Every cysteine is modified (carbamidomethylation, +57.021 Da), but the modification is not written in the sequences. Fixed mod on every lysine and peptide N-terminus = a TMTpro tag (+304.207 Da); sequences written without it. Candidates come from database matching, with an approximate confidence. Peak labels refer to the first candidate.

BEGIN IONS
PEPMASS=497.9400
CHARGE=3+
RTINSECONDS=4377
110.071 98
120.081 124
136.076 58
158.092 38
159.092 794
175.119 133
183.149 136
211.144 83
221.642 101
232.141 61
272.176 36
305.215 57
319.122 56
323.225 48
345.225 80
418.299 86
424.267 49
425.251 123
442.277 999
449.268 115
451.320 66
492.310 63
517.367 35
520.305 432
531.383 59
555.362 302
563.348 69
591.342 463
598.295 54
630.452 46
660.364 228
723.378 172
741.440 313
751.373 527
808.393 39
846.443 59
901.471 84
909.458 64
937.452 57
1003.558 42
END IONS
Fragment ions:
y1	175.119
y2	232.141
y3	345.225
y4	442.277
y4 2+	221.642
y5	555.362
y6	741.440
y7	901.471
b2	449.268
b3	520.305
b4	591.342
b5	751.373
b6	937.452
y1-NH3	158.092
y4-H2O	424.267
y4-NH3	425.251
a3	492.310
a4	563.348
a5	723.378
a6	909.458
internal LP-CO	183.149
internal LP	211.144
imm. W	159.092
tag ion	305.215
Candidate: GSAACWLPLGR (firm, 99%)
Modifications: only the fixed ones; Precursor error: -0.5 ppm; Explained intensity: 82%; From protein: Protein unc-13 homolog A (Unc13a, Q62768); Organism: Rattus norvegicus; Residues the ladder does not order: G1-S2

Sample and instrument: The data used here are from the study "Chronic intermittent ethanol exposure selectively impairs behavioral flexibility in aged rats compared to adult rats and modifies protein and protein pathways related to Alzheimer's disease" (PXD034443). The biological material was derived from Rattus norvegicus. Conditions of this sample: material: hippocampus; time: young adult (8 weeks old at start); tmt mix: ethanol gavage and water gavage rats; fraction: 14. The digest was prepared with trypsin. The mass spectrometer used for acquisition was Q Exactive HF.